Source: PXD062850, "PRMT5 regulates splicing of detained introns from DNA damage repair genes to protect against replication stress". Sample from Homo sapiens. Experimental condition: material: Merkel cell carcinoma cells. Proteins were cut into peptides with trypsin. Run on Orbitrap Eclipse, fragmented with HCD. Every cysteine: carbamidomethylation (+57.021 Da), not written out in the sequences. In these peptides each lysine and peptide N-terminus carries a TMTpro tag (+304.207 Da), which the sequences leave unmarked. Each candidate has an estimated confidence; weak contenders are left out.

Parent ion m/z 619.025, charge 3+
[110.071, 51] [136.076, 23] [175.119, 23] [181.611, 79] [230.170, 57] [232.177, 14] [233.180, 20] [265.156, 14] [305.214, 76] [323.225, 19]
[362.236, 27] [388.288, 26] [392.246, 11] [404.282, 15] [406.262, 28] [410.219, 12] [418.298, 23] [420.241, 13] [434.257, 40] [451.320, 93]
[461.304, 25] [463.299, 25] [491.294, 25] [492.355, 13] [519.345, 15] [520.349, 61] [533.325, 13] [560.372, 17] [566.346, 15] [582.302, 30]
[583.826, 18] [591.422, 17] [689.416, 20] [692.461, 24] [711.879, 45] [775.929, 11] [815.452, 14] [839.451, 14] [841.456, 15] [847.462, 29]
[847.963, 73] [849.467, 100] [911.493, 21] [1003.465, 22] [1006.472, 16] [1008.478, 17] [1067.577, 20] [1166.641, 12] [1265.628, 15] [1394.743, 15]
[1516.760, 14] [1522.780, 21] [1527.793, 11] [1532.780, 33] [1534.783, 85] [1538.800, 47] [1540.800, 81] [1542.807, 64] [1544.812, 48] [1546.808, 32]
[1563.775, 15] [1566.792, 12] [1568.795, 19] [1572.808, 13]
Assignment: GVVEVTHDLQK and a sodium ion in place of a proton (+21.982 Da), position not fixed by the fragments
Certainty: highly likely
Next best: none
Protein: Serpin H1 (SERPINH1, P50454)
Annotation: 451.320: y1, 305.214: intact tag, 110.071: immonium H, 582.302: b8^2+, 362.236: b1, 461.304: b2, 692.461: y3, 1067.577: y6, 689.416: b4, 583.826: y7^2+, 560.372: b3, 1394.743: y9, 1166.641: y7